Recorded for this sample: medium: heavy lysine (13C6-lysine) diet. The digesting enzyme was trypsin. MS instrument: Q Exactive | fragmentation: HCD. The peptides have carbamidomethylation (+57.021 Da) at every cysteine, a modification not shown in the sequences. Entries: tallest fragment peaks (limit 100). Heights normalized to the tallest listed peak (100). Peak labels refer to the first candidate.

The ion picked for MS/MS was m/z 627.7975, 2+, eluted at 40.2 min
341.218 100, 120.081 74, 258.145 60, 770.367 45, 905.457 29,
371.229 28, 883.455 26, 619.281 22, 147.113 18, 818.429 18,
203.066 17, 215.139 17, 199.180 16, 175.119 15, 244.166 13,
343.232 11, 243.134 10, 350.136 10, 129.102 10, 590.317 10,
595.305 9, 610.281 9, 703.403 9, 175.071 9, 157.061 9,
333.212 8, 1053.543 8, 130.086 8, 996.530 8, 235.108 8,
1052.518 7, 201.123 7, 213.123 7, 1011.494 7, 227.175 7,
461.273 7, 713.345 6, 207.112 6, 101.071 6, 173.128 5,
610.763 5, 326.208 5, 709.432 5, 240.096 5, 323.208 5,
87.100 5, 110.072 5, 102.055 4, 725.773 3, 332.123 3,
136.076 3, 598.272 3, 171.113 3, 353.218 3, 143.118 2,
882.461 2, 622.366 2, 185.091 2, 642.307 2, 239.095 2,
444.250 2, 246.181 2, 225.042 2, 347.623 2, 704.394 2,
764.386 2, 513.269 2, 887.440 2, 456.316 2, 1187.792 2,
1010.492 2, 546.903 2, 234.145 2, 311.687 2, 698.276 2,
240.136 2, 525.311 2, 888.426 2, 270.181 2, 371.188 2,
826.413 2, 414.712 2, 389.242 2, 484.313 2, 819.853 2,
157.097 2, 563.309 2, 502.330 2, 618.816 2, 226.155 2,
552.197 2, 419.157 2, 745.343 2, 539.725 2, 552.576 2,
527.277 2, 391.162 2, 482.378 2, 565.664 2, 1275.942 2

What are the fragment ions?
101.071: imm Q
102.055: imm E
120.081: imm F
129.102: y1-H2O+
130.086: y1-NH3+
147.113: y1+
175.071: a2+
203.066: b2+
246.181: y2+
332.123: b3-H2O+
333.212: y3+
350.136: b3+
419.157: b4-H2O+
444.250: y4-NH3+
461.273: y4+
552.197: b5+
590.317: y5+
619.281: p-NH3++
703.403: y6+
818.429: y7+
887.440: y8-H2O+
888.426: y8-NH3+
905.457: y8+
1052.518: y9+

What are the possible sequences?
SDFSDLEQSVK (0.99)
Probable second peptide in the scan: SGIIIGAEGDPPK (2+), giving y2+ 244.166, b3+ 258.145, y3+ 341.218, b4+ 371.229, b5+ 484.313, y5+ 513.269, y6+ 642.307, y7+ 713.345, y8+ 770.367, y9+ 883.455